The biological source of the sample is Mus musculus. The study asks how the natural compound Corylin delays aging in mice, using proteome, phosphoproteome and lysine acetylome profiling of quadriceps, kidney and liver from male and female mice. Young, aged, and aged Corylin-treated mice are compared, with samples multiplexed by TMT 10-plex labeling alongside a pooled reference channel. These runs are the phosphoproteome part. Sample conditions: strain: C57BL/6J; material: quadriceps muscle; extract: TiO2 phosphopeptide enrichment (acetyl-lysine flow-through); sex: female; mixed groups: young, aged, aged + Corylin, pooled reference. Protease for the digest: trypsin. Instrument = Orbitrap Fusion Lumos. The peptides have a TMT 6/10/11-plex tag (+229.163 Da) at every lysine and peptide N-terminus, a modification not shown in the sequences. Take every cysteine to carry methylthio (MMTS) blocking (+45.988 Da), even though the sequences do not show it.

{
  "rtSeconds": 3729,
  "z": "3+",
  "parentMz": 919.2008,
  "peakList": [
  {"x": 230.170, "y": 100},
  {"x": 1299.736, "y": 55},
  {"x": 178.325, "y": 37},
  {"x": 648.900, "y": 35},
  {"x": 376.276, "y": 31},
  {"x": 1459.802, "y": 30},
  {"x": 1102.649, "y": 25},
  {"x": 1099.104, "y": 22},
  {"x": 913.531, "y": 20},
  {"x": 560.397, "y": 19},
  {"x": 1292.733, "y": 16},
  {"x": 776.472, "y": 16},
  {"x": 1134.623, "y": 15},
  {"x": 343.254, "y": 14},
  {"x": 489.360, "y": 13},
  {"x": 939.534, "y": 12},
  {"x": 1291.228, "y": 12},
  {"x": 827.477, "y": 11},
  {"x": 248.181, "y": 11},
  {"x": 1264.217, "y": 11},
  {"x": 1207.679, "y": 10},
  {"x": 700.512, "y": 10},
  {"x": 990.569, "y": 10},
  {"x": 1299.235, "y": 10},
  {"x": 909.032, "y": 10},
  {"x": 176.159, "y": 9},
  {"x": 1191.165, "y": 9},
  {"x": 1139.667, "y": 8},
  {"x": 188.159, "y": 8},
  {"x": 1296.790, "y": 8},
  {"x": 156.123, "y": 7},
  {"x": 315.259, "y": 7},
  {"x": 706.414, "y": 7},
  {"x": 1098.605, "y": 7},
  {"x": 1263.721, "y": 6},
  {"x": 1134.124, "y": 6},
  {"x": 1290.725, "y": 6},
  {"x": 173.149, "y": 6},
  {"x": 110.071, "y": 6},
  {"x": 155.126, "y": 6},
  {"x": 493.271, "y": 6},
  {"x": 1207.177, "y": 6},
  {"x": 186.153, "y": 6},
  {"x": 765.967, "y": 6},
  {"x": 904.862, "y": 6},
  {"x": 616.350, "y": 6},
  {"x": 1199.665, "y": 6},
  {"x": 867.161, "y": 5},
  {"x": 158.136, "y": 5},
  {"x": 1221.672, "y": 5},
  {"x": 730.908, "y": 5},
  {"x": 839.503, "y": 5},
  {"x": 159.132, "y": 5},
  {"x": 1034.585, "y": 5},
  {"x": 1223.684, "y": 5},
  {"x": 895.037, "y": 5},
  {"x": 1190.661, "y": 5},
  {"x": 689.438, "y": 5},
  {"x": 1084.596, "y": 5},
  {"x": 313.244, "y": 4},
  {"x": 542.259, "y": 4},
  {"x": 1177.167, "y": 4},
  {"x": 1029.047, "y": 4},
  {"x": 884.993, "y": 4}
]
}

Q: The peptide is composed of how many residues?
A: 16 residues.

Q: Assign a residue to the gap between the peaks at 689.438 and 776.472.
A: The spacing comes out at 87.034. That corresponds to serine (S), residue mass 87.032.

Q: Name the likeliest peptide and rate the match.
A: LKGTEDELDKYSEALK
How sure: almost certain, 99%

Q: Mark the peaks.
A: 230.170: intact tag, 315.259: a1, 343.254: b1, 376.276: y1, 489.360: y2, 560.397: y3, 616.350: b7 2+, 648.900: y7 2+, 689.438: y4, 700.512: b2, 706.414: y8 2+, 776.472: y5, 827.477: y10 2+, 884.993: y11 2+, 909.032: b10 2+, 913.531: precursor-NH3 3+, 939.534: y6, 990.569: b11 2+, 1098.605: b13 2+, 1102.649: b6, 1134.124: b14 2+, 1134.623: b14 2+ M+1, 1190.661: b15 2+, 1191.165: b15 2+ M+1, 1207.177: y15 2+, 1207.679: y15 2+ M+1, 1296.790: y7, 1459.802: b9

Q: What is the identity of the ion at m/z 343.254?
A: The ion b1 gives the peak at m/z 343.254; it corresponds to the first residue (L), charge 1+.